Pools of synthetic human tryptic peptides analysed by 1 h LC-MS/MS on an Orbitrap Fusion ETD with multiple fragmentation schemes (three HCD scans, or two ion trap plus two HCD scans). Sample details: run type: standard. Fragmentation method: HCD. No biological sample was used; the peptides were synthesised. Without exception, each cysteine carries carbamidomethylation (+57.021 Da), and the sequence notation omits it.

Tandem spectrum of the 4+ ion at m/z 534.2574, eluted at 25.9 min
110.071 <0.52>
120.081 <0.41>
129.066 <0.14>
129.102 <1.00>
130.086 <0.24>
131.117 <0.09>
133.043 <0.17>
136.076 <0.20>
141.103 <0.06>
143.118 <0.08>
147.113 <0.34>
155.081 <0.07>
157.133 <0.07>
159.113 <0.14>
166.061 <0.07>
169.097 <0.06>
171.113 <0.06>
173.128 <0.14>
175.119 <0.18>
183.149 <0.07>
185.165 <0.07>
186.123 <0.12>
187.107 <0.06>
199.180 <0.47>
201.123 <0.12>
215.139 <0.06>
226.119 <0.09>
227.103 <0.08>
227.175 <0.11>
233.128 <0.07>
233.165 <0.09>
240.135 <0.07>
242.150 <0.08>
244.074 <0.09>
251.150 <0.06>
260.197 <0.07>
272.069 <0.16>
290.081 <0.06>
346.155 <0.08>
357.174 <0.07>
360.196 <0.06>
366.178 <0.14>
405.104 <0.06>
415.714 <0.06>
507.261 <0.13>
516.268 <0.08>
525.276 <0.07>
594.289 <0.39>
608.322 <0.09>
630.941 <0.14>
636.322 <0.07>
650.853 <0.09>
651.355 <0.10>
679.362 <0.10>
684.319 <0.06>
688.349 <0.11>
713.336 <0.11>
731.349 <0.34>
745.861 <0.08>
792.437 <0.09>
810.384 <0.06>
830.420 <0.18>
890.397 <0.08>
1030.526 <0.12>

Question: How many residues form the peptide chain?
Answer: It contains 18 residues.

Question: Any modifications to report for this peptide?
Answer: Modifications to report: none.

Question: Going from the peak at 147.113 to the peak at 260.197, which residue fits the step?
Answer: It works out to 113.084, which fits leucine or isoleucine (L/I) (residue mass 113.084).

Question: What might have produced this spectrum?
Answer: LLQCEDCGKSIVHSSCLK - 99%

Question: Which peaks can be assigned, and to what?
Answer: Imm-H (110.071), y1-H2O (129.102), y1-NH3 (130.086), Imm-C(cam) (133.043), y1 (147.113), internal SI-CO (173.128), internal GK (186.123), a2 (199.180), internal SI (201.123), b2 (227.175), internal LQ (242.150), y2 (260.197), internal CE-H2O (272.069), internal CE (290.081), internal CGK (346.155), y6-H2O(2+) (357.174), y6(2+) (366.178), internal CED (405.104), y7(2+) (415.714), y4 (507.261), y5 (594.289), y11(2+) (608.322), y12(2+) (688.349), y6-H2O (713.336), y6 (731.349), y13(2+) (745.861), y14(2+) (810.384), y7 (830.420), y15(2+) (890.397), y9 (1030.526)

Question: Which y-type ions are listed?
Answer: y1, y2, y4, y5, y6, y7, y9, y11, y12, y13, y14 and y15.

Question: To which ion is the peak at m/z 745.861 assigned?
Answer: The peak at m/z 745.861 is the ion y13(2+), which here means the last 13 residues (DCGKSIVHSSCLK), charge 2+.

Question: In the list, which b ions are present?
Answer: b2.

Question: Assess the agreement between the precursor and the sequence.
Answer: That is an error of -0.6 ppm, since the calculated m/z is 534.2577.